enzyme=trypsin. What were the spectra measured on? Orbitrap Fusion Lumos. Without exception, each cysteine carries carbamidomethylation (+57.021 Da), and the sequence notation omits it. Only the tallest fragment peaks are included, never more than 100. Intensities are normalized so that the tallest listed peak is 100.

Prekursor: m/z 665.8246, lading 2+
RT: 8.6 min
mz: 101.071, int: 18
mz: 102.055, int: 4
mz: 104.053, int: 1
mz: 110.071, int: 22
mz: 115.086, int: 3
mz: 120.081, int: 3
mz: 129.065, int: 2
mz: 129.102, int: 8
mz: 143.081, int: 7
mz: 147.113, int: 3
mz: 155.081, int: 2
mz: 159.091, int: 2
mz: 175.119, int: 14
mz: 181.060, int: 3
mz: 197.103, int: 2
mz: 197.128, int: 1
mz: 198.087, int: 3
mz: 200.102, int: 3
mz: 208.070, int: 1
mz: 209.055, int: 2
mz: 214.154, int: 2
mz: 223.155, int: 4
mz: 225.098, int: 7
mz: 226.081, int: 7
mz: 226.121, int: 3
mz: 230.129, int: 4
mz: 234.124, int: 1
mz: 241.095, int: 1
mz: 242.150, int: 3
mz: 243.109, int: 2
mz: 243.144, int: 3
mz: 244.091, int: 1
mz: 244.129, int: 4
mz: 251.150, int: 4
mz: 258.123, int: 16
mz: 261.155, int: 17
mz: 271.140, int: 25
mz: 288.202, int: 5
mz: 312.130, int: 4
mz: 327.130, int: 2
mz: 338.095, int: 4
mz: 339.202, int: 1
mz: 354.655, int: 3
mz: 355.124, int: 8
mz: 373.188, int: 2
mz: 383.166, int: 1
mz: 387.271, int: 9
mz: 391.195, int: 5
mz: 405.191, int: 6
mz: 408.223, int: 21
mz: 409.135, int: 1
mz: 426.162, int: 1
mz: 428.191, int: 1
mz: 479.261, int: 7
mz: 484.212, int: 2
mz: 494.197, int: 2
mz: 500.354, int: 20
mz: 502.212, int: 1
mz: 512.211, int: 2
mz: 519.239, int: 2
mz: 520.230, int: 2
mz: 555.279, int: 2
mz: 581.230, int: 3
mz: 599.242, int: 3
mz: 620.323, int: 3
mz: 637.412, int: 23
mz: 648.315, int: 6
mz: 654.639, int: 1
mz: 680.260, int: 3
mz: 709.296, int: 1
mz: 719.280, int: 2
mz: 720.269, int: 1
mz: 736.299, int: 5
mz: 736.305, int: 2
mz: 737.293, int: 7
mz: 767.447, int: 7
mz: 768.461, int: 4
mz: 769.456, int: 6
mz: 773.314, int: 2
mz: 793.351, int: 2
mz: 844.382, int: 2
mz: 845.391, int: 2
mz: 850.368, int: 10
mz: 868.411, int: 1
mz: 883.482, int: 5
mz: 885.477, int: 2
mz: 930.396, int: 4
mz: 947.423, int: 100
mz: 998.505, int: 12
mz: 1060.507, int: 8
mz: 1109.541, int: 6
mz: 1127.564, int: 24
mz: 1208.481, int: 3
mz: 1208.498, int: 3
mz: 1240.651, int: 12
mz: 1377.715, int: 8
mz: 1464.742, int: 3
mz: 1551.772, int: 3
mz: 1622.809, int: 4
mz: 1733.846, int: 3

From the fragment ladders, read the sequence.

Neutral mass 1329.635 Da (precursor m/z 665.8246, 2+).

Take water plus a proton (19.018) as the start and read the y series from the C-terminus:
y1 175.119: +156.101 = R
y3 391.195: +216.076 = a gap, perhaps D + T, or E + S
y4 520.230: +129.035 = E
y5 680.260: +160.030 = C(+57.02)
y6 793.351: +113.091 = L/I
y7 850.368: +57.017 = G
y8 947.423: +97.055 = P
y9 1060.507: +113.084 = L/I
Delta (MH+ - last y): 270.13 = a gap, perhaps N + R

b series read N-terminus first; origin at a proton (1.007):
b2 143.081: +142.074 = a gap consistent with A + A
b3 271.140: +128.059 = Q

Sequence with mass gaps: [gap 142.074]QLPGLCE[gap 216.076]R. L = Leu or Ile.

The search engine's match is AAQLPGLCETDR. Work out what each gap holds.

AA accounts for the 142.074 gap (calc. 142.074).
TD accounts for the 216.076 gap (calc. 216.075).
Total: 1329.635 Da calculated, 1329.635 Da from the precursor.

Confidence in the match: 99%
Annotation: imm. Q (101.071), imm. E (102.055), a2 (115.086), b2 (143.081), y1 (175.119), a3 (243.144), b3 (271.140), QLP internal (339.202), y3 (391.195), y4 (520.230), y5 (680.260), y6 (793.351), y7 (850.368), y8-NH3 (930.396), y8 (947.423), y9 (1060.507)